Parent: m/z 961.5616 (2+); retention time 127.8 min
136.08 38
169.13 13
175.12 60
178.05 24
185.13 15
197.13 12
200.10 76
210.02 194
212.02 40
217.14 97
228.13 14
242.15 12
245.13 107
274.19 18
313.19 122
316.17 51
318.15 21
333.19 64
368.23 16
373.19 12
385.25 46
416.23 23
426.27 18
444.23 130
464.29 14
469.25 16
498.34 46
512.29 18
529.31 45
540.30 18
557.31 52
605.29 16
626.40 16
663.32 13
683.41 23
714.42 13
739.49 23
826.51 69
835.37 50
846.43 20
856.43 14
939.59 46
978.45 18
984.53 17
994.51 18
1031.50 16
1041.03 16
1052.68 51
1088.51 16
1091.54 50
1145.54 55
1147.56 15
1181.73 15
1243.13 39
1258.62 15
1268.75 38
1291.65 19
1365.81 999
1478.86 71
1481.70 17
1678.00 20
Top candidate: MIAQLPSELLSLQLPLR (99%)
Molecular formula: C87H152N22O24S
Theoretical neutral mass: 1921.1071 Da
Mass error: +0.8 ppm
Intensity explained: 69%
Bond coverage: 14 of 16
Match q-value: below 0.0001
Species: Pseudomonas aeruginosa
Stretches of unproven order: M1-I2, P15-L16
Fragment assignments: 175.12 y1, 185.13 internal-IA, 200.10 internal-AQ, 217.14 a2, 242.15 internal-QL, 245.13 b2, 313.19 internal-IAQ, 316.17 b3, 368.23 y3-NH3, 385.25 y3, 416.23 a4, 426.27 internal-IAQL, 444.23 b4, 498.34 y4, 529.31 a5, 540.30 internal-PSELL, 557.31 b5, 626.40 y5, 683.41 y12²⁺, 739.49 y6, 826.51 y7, 939.59 y8, 1052.68 y9, 1181.73 y10, 1268.75 y11, 1365.81 y12, 1678.00 y15

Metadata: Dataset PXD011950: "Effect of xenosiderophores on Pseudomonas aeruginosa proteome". Sample source (organism): Pseudomonas aeruginosa PAO1. Digested with trypsin. Mass spectrometer: Q Exactive.